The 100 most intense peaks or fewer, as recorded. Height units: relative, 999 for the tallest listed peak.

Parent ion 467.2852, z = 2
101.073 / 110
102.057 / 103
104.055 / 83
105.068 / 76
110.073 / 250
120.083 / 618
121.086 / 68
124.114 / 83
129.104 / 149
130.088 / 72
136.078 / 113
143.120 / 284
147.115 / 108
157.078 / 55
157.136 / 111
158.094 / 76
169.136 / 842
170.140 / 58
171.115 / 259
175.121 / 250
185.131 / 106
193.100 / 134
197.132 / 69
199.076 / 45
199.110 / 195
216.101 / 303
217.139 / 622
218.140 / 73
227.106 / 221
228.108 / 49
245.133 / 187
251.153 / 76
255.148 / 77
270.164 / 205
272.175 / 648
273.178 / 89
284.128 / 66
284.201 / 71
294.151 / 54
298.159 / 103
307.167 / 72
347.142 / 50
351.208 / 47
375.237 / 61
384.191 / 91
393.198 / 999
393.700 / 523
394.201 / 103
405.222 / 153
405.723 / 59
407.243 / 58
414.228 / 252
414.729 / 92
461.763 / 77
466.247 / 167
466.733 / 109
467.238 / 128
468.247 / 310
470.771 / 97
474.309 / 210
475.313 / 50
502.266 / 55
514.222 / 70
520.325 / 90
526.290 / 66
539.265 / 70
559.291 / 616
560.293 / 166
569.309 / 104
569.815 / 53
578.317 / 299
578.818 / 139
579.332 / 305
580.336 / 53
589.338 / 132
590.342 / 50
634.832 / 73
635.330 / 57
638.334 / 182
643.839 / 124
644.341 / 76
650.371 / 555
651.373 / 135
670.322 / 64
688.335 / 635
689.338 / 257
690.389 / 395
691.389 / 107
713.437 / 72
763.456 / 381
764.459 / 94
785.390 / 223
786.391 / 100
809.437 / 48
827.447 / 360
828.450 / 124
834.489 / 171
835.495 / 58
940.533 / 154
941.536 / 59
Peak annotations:
mz,ion
175.121,y1 +R
579.332,y4 +IQY
650.371,y5 +A
763.456,y6 +I
834.489,y7 +A
171.115,b2 +VA
284.201,b3 +I
158.094,y1-NH3
143.120,a2
101.073,imm. Q
136.078,imm. Y
580.336,y4 13C
651.373,y5 13C
764.459,y6 13C
835.495,y7 13C
Ranked matches: {"VAIAIQYR": "very strong, 99%"}
PTMs: none | Formula: C43H72N12O11 | Matched intensity: 17% | Bond coverage: 5 of 7 | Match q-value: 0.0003 | Observed mass: 932.556 Da | Order not fixed by the main ion series: I5-Y7
Likely also present: LMSQLHTDVSLR (3+, m/z 467.25): b2 245.133, y3 375.237, y4 474.309, y5 589.338, y6 690.389, y7 827.447, y8 940.533

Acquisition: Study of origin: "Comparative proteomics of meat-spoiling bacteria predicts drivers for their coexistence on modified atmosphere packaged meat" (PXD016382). Recorded for this sample: material: bacterial cells; medium: meat simulation medium; time: exponential growth phase. The sample was digested using trypsin. For these measurements the instrument was Q Exactive HF-X and fragmentation was done by HCD.